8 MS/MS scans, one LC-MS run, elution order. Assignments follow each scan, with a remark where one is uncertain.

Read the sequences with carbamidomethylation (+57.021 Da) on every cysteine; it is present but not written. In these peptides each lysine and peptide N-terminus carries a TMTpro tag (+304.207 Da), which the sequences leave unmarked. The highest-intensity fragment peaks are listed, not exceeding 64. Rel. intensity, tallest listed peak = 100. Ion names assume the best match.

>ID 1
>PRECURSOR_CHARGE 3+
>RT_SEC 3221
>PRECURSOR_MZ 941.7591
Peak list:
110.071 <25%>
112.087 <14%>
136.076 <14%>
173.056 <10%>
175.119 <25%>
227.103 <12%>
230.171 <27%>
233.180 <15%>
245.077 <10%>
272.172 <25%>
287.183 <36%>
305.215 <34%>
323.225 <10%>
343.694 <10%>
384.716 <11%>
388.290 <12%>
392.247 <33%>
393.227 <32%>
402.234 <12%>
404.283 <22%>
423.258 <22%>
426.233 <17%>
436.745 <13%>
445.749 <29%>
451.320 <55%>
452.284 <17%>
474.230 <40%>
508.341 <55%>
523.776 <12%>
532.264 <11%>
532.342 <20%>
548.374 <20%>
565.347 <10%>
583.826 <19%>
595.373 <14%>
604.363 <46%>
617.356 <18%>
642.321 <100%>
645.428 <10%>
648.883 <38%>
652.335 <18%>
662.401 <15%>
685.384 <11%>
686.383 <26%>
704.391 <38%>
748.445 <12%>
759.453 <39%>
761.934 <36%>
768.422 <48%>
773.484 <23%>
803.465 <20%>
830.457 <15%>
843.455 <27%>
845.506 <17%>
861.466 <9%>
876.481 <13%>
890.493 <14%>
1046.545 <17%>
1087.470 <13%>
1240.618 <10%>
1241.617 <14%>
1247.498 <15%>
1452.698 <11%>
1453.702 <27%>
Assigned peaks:
- 642.321: y6
- 474.230: y4
- 704.391: b5
- 305.215: tag ion
- 392.247: b1
- 686.383: b5-H2O
- 175.119: y1
- 803.465: b6
- 617.356: b4
- 1046.545: b9-H2O
- 1247.498: y12-H3PO4
- 890.493: b7
- 112.087: imm(R-NH3)
- 1087.470: y11-H3PO4
Suggested sequence: SPGASVSSSLTSLCSSS(+79.97)SDPAPSDR (less likely); else SPGASVSSSLTSLCSSSS(+79.97)DPAPSDR (less likely); else SPGASVSSSLTSLCSS(+79.97)SSDPAPSDR (less likely); else SPGASVSSSLTSLCS(+79.97)SSSDPAPSDR (less likely)
The site of the modification is ambiguous.
Neutral mass: 2822.255 Da

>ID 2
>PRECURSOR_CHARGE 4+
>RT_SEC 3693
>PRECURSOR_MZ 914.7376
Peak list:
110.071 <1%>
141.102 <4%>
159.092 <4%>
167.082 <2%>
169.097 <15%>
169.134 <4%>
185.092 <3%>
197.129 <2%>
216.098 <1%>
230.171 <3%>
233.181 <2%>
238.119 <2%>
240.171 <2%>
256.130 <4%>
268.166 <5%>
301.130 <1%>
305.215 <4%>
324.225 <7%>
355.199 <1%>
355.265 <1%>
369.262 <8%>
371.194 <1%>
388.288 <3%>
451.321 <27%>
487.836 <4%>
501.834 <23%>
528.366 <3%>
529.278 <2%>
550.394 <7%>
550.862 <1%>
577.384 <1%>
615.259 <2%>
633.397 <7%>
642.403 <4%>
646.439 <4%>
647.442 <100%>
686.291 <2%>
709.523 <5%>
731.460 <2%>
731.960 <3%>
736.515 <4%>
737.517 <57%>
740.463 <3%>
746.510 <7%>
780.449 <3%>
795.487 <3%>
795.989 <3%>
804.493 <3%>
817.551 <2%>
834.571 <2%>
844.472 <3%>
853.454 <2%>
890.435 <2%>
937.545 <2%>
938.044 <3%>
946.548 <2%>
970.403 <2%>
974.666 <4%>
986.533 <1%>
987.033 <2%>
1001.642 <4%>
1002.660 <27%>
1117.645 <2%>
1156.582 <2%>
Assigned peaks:
- 647.442: y3
- 737.517: b1
- 1002.660: b4
- 451.321: y1
- 501.834: b4^2
- 169.097: internal PA
- 369.262: b1^2
- 746.510: y4
- 550.394: y2
- 633.397: b7-H3PO4^2
- 324.225: y3^2
- 268.166: internal PAV
- 709.523: a1
- 256.130: internal SPA
- 141.102: internal PA-CO
- 169.134: internal PV-CO
- 1001.642: y7
- 305.215: tag ion
- 159.092: imm(W)
- 974.666: a4
- 795.989: b10-H3PO4^2 isotope
- 844.472: b10^2
- 795.487: b10-H3PO4^2
- 780.449: b9^2
- 731.960: b9-H3PO4^2 isotope
- 185.092: internal PS
- 686.291: internal PPS(+79.97)PVQ
- 731.460: b9-H3PO4^2
- 987.033: b13-H3PO4^2 isotope
- 167.082: internal PS-H2O
- 238.119: internal SPA-H2O
- 197.129: internal PV
- 817.551: y5
- 834.571: b2
- 301.130: internal NW
- 355.199: internal SPAV
- 986.533: b13-H3PO4^2
- 216.098: internal QS
Suggested sequence: KPPAPPS(+79.97)PVQSQS(+79.97)PSTNWSPAVPVK (about even); else KPPAPPS(+79.97)PVQSQSPSTNWS(+79.97)PAVPVK (less likely); else KPPAPPS(+79.97)PVQSQSPS(+79.97)TNWSPAVPVK (less likely); else KPPAPPS(+79.97)PVQSQSPST(+79.97)NWSPAVPVK (less likely)
The site of the modification is ambiguous.
Taxon: Homo sapiens
Neutral mass: 3654.921 Da

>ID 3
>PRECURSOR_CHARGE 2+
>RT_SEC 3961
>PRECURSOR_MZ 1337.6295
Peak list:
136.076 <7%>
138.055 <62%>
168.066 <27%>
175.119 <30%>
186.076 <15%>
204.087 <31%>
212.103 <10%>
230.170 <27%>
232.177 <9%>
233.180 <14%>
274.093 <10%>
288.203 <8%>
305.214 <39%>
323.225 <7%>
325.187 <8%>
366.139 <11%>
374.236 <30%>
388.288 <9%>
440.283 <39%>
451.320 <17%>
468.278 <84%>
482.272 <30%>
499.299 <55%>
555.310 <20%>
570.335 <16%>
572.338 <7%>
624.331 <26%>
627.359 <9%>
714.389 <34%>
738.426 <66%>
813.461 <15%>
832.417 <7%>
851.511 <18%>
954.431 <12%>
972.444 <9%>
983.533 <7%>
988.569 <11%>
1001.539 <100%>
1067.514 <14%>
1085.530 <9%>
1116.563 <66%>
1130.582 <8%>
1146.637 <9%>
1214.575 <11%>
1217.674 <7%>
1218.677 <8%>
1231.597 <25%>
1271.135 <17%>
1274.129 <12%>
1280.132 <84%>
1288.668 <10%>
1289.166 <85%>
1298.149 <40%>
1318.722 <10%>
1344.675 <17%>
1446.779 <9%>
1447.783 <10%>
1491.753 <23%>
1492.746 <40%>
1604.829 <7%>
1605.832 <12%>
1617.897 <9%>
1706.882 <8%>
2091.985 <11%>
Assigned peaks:
- 1001.539: y9
- 468.278: b1
- 1116.563: y10
- 499.299: y4
- 1492.746: y13 isotope
- 305.214: tag ion
- 440.283: a1
- 714.389: y6
- 482.272: y4-NH3
- 175.119: y1
- 624.331: b3-H3PO4
- 1231.597: y11
- 1491.753: y13
- 555.310: b2
- 1344.675: y12
- 813.461: y7
- 1605.832: y14 isotope
- 1214.575: y11-NH3
- 212.103: internal PN
- 972.444: b6-H3PO4
- 627.359: y5
- 1085.530: b7-H3PO4
- 288.203: y2
- 325.187: internal PNL
- 136.076: imm(Y)
- 1604.829: y14
- 983.533: y9-H2O
Suggested sequence: YSS(+79.97)CSTIFLDDSTVSQPNLR (about even); else YSSCS(+79.97)TIFLDDSTVSQPNLR (less likely); else YSSCST(+79.97)IFLDDSTVSQPNLR (less likely)
The site of the modification is ambiguous.
Taxon: Homo sapiens
Neutral mass: 2673.244 Da

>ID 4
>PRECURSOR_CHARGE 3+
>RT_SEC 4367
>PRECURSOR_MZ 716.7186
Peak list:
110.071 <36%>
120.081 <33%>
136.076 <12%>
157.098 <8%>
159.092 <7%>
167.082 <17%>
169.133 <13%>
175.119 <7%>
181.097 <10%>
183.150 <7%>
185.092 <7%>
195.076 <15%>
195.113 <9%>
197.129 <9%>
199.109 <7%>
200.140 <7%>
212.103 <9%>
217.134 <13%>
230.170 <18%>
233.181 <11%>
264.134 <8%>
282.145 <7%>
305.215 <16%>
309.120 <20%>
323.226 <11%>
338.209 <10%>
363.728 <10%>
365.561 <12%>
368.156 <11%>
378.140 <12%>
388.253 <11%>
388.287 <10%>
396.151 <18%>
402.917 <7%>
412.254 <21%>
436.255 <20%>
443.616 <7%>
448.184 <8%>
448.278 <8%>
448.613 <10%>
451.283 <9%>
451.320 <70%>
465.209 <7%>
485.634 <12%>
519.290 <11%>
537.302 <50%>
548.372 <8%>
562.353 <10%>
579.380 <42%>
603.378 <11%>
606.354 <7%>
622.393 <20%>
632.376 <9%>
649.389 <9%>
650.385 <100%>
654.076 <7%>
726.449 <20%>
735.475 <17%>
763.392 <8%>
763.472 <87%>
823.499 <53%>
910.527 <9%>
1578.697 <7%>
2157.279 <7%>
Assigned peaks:
- 650.385: b3
- 763.472: b4
- 451.320: y1
- 823.499: y4
- 537.302: b2
- 579.380: y2
- 120.081: imm(F)
- 412.254: y4^2
- 622.393: a3
- 436.255: b1
- 726.449: y3
- 735.475: a4
- 167.082: internal SP-H2O
- 305.215: tag ion
- 378.140: internal IPS(+79.97)
- 519.290: b2-H2O
- 562.353: y2-NH3
- 363.728: y3^2
- 910.527: y5
- 212.103: internal PN
- 632.376: b3-H2O
- 157.098: internal SP-CO
- 185.092: internal SP
Suggested sequence: MTLIPS(+79.97)PNSPFQK (highly likely)
PTMs: phosphorylation on S6
Formula: C82[13C]14H157N18[15N]4O28PS
Taxon: Homo sapiens
Neutral mass: 2147.134 Da

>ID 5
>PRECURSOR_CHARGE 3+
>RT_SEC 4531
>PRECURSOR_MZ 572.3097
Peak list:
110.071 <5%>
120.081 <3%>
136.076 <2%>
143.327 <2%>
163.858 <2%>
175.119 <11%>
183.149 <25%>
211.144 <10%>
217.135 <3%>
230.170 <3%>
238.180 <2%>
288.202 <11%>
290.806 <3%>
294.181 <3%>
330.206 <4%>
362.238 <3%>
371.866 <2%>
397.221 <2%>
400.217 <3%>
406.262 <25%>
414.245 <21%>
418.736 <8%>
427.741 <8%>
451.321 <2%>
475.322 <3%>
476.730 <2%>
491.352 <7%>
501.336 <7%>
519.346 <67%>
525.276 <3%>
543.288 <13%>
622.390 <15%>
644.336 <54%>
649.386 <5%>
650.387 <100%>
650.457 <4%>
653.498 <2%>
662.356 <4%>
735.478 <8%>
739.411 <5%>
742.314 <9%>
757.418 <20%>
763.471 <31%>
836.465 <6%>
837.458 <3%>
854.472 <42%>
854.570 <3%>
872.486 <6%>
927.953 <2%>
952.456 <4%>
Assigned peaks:
- 650.387: b3
- 519.346: b2
- 644.336: y6-H3PO4
- 854.472: y8-H3PO4
- 763.471: b4
- 406.262: b1
- 183.149: internal LP-CO
- 414.245: y4-H3PO4
- 757.418: y7-H3PO4
- 622.390: a3
- 543.288: y5-H3PO4
- 288.202: y2
- 175.119: y1
- 211.144: internal LP
- 742.314: y6
- 735.478: a4
- 427.741: y8-H3PO4^2
- 501.336: b2-H2O
- 491.352: a2
- 952.456: y8
- 476.730: y8^2
Suggested sequence: TLMLPLTEGS(+79.97)LR (almost certain)
PTMs: phosphorylation on S10
Formula: C66[13C]7H129N16[15N]2O24PS
Taxon: Homo sapiens
Neutral mass: 1713.907 Da

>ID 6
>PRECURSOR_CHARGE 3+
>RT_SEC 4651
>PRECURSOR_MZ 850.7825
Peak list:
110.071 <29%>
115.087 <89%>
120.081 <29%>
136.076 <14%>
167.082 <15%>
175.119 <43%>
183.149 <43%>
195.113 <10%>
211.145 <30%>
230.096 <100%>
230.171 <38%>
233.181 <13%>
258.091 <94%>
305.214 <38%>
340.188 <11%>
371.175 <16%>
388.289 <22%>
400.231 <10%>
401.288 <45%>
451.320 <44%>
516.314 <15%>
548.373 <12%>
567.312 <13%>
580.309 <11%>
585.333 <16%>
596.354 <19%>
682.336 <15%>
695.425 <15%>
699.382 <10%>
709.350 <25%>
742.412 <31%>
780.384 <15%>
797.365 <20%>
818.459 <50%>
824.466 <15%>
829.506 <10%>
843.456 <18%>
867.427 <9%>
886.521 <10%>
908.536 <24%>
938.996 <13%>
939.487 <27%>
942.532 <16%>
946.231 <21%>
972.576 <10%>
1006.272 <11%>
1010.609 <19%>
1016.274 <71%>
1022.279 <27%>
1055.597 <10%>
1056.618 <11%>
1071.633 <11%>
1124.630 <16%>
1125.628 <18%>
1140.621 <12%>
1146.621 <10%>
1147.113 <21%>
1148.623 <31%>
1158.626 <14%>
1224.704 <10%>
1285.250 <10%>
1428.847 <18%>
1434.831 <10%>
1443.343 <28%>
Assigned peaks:
- 401.288: y3
- 175.119: y1
- 305.214: tag ion
- 742.412: y6
- 120.081: imm(F)
- 797.365: b4
- 843.456: y7
- 1125.628: y10-H3PO4 isotope
- 1124.630: y10-H3PO4
- 942.532: y8
- 516.314: y4
- 682.336: b3
- 567.312: b2
- 699.382: b7-H3PO4^2
- 1055.597: y9
Suggested sequence: FDDDKVS(+79.97)IVTPEDILR (almost certain)
PTMs: phosphorylation on S7
Formula: C98[13C]14H183N22[15N]4O38P
Taxon: Homo sapiens
Neutral mass: 2549.326 Da

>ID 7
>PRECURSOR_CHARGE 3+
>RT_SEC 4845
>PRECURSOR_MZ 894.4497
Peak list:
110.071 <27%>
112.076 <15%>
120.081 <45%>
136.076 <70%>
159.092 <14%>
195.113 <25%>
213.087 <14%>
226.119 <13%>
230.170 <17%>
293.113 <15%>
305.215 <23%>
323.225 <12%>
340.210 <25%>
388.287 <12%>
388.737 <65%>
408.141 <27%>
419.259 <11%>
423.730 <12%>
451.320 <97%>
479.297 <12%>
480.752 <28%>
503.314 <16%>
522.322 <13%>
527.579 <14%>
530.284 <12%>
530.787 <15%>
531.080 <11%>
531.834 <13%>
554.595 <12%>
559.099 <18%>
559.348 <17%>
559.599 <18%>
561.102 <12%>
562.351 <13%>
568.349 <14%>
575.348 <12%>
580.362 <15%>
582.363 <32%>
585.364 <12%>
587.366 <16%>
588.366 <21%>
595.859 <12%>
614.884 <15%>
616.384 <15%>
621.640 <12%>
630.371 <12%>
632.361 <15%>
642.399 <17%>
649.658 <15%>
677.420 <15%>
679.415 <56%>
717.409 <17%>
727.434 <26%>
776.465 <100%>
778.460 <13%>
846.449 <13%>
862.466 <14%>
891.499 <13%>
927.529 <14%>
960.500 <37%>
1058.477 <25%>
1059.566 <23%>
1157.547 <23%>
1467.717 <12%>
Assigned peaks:
- 776.465: y4
- 451.320: y1
- 136.076: imm(Y)
- 388.737: y4^2
- 679.415: y3
- 960.500: b6-H3PO4
- 582.363: y2
- 408.141: internal YED
- 1058.477: b6
- 195.113: internal PP
- 340.210: y3^2
- 1059.566: b7-H3PO4
- 1157.547: b7
- 305.215: tag ion
- 588.366: b3-H3PO4
- 717.409: b4-H3PO4
- 293.113: internal YE
- 213.087: internal DP
- 846.449: b5-H3PO4
- 891.499: y5
Suggested sequence: TLS(+79.97)EENVYEDILDPPMK (highly likely); else T(+79.97)LSEENVYEDILDPPMK (less likely)
The site of the modification is ambiguous.
PTMs: phosphorylation on S3
Formula: C103[13C]14H188N21[15N]4O41PS
Taxon: Homo sapiens
Neutral mass: 2680.327 Da

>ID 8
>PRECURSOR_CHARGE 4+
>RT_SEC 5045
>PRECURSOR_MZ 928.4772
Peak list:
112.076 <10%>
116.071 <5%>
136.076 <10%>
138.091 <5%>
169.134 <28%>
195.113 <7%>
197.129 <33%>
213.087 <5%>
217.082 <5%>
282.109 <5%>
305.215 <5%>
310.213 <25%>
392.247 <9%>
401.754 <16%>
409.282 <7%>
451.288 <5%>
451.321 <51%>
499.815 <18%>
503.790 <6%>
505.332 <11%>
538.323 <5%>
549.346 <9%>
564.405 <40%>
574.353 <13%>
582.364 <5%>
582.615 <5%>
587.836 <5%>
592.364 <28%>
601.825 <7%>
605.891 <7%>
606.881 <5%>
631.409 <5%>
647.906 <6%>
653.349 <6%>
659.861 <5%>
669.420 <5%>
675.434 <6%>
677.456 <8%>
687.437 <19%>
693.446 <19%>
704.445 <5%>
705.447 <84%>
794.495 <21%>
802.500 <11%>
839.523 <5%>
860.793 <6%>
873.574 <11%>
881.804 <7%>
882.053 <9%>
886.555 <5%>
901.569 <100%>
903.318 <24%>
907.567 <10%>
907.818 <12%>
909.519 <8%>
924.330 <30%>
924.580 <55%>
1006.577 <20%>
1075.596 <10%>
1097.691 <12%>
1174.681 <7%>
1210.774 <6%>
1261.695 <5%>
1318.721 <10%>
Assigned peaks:
- 901.569: b6
- 705.447: b4
- 451.321: y1
- 564.405: y2
- 197.129: internal PV
- 592.364: b3
- 169.134: internal PV-CO
- 310.213: internal LPV
- 794.495: y4
- 1006.577: y6
- 693.446: y3
- 687.437: b4-H2O
- 574.353: b3-H2O
- 1097.691: b8
- 802.500: b5
- 505.332: b2
- 873.574: a6
- 1318.721: y10-H3PO4
- 1075.596: y7-H3PO4
- 136.076: imm(Y)
- 392.247: b1
- 909.519: y5
- 677.456: a4
- 409.282: internal VPVL
- 503.790: y6^2
- 653.349: internal PVLVED
- 1210.774: b9
- 675.434: y3-H2O
- 305.215: tag ion
- 217.082: internal DT
- 587.836: y8-H3PO4^2
- 213.087: internal PD
- 1261.695: y9-H3PO4
- 538.323: internal PVLVE
- 659.861: y10-H3PO4^2
Suggested sequence: SISLPVPVLVEDTSSSSEYGSVS(+79.97)PDTELK (almost certain)
PTMs: phosphorylation on S23
Formula: C147[13C]14H263N32[15N]4O60P
Taxon: Homo sapiens
Neutral mass: 3709.880 Da

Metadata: Sample organism: Homo sapiens. Peptides were produced with trypsin as the protease. How were the spectra acquired? On Orbitrap Exploris 480, using HCD.